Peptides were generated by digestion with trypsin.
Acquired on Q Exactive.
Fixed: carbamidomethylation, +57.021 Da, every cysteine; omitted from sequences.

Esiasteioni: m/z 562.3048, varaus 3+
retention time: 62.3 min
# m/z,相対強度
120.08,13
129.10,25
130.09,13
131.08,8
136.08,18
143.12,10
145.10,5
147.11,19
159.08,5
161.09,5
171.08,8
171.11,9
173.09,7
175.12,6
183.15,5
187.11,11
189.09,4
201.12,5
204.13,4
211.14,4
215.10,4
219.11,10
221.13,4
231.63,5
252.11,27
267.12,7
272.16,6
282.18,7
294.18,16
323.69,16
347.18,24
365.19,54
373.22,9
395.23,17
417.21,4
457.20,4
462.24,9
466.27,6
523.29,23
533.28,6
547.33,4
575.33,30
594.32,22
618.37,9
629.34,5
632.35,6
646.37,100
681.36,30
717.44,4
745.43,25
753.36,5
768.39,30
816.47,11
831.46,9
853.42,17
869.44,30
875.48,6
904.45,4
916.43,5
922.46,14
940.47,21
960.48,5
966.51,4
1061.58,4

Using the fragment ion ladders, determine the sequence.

The neutral mass calculated from the precursor m/z 562.3048 and charge 3+ is 1683.893 Da.

In the y series, reading runs from the C-terminus and begins at water plus a proton (19.018):
y1 147.11: +128.09 = K
y2 294.18: +147.07 = F
y3 395.23: +101.05 = T
y4 466.27: +71.04 = A
y5 523.29: +57.02 = G
y6 594.32: +71.03 = A
y7 681.36: +87.04 = S
y8 768.39: +87.03 = S
y9 869.44: +101.05 = T
y10 940.47: +71.03 = A
Remaining mass between the last y ion and MH+: 744.43 = residues not identified by this step

Take a proton (1.007) as the start and read the b series from the N-terminus:
b2 252.11: +251.10 = perhaps H + N (order unknown)
b3 365.19: +113.08 = L/I
b4 462.24: +97.05 = P
b5 575.33: +113.09 = L/I
b6 646.37: +71.04 = A
b7 745.43: +99.06 = V
b8 816.47: +71.04 = A

These singly charged ions give only part of the sequence: [gap 251.10]LPLAVATSSAGATFK. L is written for L/I.

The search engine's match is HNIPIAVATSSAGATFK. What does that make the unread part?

- HN: calculated 251.102, observed 251.10
Peptide mass: 1683.894 Da (calculated).

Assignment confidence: almost certain, 99%
Peak assignments:
F immonium: 120.08
y1-H2O: 129.10
y1-NH3: 130.09
internal-SA-CO: 131.08
internal-AV-CO: 143.12
internal-AT-CO: 145.10
y1: 147.11
internal-SA: 159.08
internal-TS-CO: 161.09
internal-TS-H2O: 171.08
internal-AV: 171.11
internal-AT: 173.09
internal-IP-CO: 183.15
internal-TS: 189.09
internal-IP: 211.14
b4(2+): 231.63
b2: 252.11
internal-VAT: 272.16
internal-PIA: 282.18
y2: 294.18
b6(2+): 323.69
b3-H2O: 347.18
b3: 365.19
b7(2+): 373.22
y3: 395.23
b4: 462.24
y4: 466.27
y5: 523.29
a5: 547.33
b5: 575.33
y6: 594.32
a6: 618.37
b6-NH3: 629.34
b6: 646.37
y7: 681.36
a7: 717.44
b7: 745.43
y8: 768.39
b8: 816.47
y9: 869.44
y10-H2O: 922.46
y10: 940.47